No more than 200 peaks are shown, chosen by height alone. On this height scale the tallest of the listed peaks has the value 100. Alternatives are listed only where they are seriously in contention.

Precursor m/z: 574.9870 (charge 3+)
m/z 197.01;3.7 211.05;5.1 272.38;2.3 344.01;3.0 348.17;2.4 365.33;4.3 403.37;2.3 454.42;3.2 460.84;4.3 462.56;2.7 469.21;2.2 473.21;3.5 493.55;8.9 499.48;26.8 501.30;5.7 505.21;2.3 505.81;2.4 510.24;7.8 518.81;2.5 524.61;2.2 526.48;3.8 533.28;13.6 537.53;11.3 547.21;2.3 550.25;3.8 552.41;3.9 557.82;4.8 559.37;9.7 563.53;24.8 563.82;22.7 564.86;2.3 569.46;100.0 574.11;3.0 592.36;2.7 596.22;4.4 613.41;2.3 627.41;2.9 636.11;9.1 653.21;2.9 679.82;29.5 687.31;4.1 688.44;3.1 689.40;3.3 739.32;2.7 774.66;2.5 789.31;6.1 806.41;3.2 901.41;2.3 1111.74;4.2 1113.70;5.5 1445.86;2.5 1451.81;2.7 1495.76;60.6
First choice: INHSTAVVTLGETKPR 99%
PTMs: none
Calculated monoisotopic mass: 1721.9424 Da
Mass error: -1.9 ppm
Matched intensity: 39%
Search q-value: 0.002
Protein match: Indolepyruvate oxidoreductase subunit IorA (iorA2, A0A975BQ53)
Observed mass: 1721.939 Da
Residues the ladder does not order: T5-A6, T13-K14, P15-R16
Peak assignments: y4 501.30, y6 687.31, y8 901.41, y10^2+ 550.25, y12^2+ 636.11, y13^2+ 679.82, y14 1495.76, y14^3+ 499.48, y15^3+ 537.53, b3 365.33, b9^2+ 462.56, b10^2+ 518.81, b11^2+ 547.21, b14 1451.81, y12-H2O^2+ 627.41, b2-NH3 211.05, b3-NH3 348.17

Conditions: The specimen is from Desulfonema magnum str. Montpellier. The sample: material: cells; medium: 4-hydroxybenzoate; extract: whole-cell lysate, in-solution tryptic digest (shotgun). Proteolysis was carried out with trypsin. Data acquired on Bruker Daltonics amaZon series. Fragment tolerance: 0.5 m/z.